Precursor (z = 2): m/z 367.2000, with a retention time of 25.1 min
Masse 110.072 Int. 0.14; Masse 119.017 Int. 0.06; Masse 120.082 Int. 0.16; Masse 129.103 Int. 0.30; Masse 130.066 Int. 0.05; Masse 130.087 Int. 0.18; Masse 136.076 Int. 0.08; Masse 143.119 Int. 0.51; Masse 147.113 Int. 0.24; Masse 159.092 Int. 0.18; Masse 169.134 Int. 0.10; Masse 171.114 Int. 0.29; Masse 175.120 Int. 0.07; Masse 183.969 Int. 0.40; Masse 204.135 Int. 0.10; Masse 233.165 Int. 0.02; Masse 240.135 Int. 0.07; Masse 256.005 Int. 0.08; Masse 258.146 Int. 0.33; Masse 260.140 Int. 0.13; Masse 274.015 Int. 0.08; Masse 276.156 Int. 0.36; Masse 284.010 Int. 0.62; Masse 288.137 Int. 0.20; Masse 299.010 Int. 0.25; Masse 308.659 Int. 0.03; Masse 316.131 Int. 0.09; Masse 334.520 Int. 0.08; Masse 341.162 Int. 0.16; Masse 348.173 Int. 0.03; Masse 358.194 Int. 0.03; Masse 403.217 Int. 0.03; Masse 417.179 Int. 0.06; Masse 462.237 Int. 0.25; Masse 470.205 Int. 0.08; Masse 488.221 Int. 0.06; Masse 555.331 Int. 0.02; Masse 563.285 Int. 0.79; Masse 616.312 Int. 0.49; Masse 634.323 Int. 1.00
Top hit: VATWEK
ID confidence: almost certain, 99%
Precursor mass error: +6.5 ppm
Share of listed intensity explained: 67%
Protein match: Proteasomal ATPase-associated factor 1 (PAAF1, Q9BRP4)
Protein positions: 368-373
Protein's organism: Homo sapiens
Order not fixed by the main ion series: none
Peak labels: 147.11 y1+, 276.16 y2+, 462.24 y3+, 563.29 y4+, 634.32 y5+, 171.11 b2+, 129.10 y1-H2O+, 130.09 y1-NH3+, 258.15 y2-H2O+, 616.31 y5-H2O+, 308.66 y5-H2O++, 143.12 a2+, 358.19 p-H2O++, 260.14 internal TW-CO, 288.14 internal TW, 316.13 internal WE, 417.18 internal TWE, 159.09 imm. W

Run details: The specimen is from Homo sapiens. The enzyme used for digestion was trypsin. Precursor fragmentation: HCD.